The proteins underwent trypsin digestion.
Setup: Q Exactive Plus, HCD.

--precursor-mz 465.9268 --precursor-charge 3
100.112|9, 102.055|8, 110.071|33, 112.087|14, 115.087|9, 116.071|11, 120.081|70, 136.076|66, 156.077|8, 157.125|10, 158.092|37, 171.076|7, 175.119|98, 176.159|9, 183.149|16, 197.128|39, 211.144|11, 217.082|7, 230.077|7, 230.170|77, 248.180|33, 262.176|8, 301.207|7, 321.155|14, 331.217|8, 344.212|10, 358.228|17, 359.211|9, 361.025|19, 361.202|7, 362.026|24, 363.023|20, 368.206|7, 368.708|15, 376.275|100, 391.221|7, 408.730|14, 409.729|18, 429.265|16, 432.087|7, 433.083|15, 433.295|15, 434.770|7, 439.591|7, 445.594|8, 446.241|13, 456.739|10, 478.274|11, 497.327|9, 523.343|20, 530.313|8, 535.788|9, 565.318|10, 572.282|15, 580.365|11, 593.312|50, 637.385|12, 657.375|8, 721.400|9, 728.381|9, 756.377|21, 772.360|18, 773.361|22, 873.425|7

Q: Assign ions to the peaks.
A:
m/z 376.275: y1
m/z 433.295: y2
m/z 580.365: y3
m/z 637.385: y4
m/z 358.228: b1
m/z 429.265: b2
m/z 120.081: imm F
m/z 230.170: tag ion

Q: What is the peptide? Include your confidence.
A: {"(+229.16)-QASQDGFGK(+229.16)": "very strong"}

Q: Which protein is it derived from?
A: NAD(P)-dependent oxidoreductase (DQK91_14375, A0A6P1ZEQ8), residues 266 to 274.